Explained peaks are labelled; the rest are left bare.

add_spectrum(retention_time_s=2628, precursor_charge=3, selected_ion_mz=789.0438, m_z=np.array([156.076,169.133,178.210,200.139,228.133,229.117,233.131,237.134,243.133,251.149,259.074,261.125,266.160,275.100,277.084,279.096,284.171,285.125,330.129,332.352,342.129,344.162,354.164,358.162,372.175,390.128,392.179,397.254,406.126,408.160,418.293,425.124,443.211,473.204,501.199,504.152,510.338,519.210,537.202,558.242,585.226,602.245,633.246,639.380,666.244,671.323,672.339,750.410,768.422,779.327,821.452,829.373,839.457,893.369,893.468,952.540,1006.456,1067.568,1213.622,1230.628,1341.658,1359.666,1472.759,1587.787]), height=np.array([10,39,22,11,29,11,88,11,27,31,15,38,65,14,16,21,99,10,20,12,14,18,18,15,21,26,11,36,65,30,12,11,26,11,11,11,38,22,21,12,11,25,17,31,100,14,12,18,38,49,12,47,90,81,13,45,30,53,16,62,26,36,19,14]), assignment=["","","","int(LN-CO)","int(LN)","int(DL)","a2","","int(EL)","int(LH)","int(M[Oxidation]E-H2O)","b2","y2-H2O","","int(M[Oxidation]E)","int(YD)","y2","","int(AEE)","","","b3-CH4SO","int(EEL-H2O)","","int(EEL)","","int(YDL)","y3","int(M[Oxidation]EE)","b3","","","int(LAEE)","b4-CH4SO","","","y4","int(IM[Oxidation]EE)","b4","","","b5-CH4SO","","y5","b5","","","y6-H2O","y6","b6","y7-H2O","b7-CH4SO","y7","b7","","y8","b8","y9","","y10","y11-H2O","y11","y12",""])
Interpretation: M[Oxidation]IM[Oxidation]EELNIEYDLAEELLHK - 99%
Modified residues: oxidation on M1 and oxidation on M3
Monoisotopic mass: 2364.1229 Da
Mass error: -5.6 ppm
Cleavages seen: 16 of 18
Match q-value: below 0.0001
Taxon: Flavobacterium johnsoniae
Neutral mass: 2364.110 Da

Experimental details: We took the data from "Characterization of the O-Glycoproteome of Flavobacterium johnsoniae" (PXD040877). organism=Flavobacterium johnsoniae UW101. Recorded for this sample: strain: UW101; material: soluble fraction; extract: SDS-PAGE gel bands, trypsin digest. Proteins were proteolysed with trypsin. Analysis was carried out on Orbitrap Fusion Lumos.